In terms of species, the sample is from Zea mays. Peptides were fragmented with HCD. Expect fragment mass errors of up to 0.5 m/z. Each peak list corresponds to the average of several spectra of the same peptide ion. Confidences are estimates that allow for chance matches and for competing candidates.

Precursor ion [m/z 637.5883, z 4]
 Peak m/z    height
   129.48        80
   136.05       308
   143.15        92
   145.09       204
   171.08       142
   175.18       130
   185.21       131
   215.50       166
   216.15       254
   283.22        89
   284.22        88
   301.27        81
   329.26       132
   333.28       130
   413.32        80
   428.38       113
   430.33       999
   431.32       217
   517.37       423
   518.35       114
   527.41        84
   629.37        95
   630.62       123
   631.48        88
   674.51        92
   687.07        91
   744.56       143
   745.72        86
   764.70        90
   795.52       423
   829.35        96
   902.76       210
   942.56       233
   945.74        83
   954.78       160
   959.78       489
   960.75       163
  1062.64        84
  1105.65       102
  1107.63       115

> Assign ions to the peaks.
ion	m/z
y1 +R	175.18
y3 +AS	333.28
y4 +P	430.33
y5 +S	517.37
y7 +NL	744.56
y10 +SFE	1107.63
y12 2+ +HQ	687.07
y17 2+	954.78
y18 3+ +I	674.51
b2 +SG	145.09
b3 +A	216.15
b4 +L	329.26
b5 +V	428.38
b6 +V	527.41
b11	1062.64
b15 2+	764.70
b17 2+ +FE	902.76
b18 2+ +N	959.78
y4-NH3	413.32
y17-H2O 2+	945.74
a4	301.27
y4 13C	431.32
y5 13C	518.35
y7 13C	745.72

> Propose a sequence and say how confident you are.
SGALVVIHGDLIHQSFENLSPASR
Posterior probability: 99%

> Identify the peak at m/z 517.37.
That's y5 at m/z 517.37, in other words the last 5 residues (SPASR), charge 1+.

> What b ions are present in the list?
b2, b3, b4, b5, b6, b11, b15, b17 and b18.

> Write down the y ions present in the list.
y1, y3, y4, y5, y7, y10, y12, y17 and y18.